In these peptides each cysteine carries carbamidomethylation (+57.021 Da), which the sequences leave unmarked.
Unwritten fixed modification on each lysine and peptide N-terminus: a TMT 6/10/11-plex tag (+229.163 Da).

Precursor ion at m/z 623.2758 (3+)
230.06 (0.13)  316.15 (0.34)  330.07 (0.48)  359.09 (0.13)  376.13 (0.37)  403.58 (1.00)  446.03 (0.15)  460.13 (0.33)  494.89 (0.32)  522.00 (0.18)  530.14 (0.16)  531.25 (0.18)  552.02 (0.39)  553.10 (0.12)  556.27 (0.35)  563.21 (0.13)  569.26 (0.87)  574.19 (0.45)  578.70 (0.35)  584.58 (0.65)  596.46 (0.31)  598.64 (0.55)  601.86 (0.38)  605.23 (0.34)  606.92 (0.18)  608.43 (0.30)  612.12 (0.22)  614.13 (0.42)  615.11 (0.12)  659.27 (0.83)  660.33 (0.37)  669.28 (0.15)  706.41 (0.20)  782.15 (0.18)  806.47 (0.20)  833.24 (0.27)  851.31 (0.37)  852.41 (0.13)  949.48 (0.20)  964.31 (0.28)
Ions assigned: y4 = 552.02, y6 = 782.15, y7 = 949.48, y9^2 = 605.23, b1 = 359.09, b4 = 806.47, y9-98^2 = 556.27, y11-98^2 = 706.41, b6-98^2 = 494.89, b3 or b8^2 = 659.27, y4 M+1 = 553.10
Possible identities:
1. EYHFIS[Phospho]TEEM[Oxidation]TR (0.80)
2. EYHFISTEEM[Oxidation]T[Phospho]R (0.10)
3. EYHFIST[Phospho]EEM[Oxidation]TR (0.05)
These differ only in where the modification sits.
Species: Homo sapiens

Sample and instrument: The biological material was derived from Homo sapiens. Spectra from Orbitrap Fusion. Expect fragment mass errors of up to 0.5 m/z.